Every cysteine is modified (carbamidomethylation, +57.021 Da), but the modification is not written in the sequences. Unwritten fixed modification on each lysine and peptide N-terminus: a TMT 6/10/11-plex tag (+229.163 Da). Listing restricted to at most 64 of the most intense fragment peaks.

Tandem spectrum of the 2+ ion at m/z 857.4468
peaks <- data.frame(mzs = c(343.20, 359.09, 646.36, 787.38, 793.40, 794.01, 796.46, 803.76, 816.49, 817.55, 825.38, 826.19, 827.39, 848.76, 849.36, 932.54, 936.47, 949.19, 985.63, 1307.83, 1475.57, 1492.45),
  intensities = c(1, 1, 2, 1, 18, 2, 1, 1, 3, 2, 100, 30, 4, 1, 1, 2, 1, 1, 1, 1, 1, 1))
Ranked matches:
  LM[+15.9949]M[+15.9949]QYGIQEIAR | 90%
Modifications: oxidation on M2 and oxidation on M3; Formula: C71[13C]4H125N18[15N]O22S2; Explained intensity: 1%; Backbone bonds with an ion: 1 of 11; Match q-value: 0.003; Protein match: Acetolactate synthase small subunit (ilvN, B1X3H1); Observed mass: 1712.879 Da; Order not shown by the fragments: M2-R12
Peak annotations: 343.20 (b1)

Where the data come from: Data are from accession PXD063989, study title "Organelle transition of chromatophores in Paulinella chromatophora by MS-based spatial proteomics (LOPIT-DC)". Material from Paulinella chromatophora was analysed. Proteins were cut into peptides with trypsin. Tandem mass spectra were obtained on Orbitrap Fusion Lumos by means of CID fragmentation. Fragment m/z values are accurate only to about 0.5.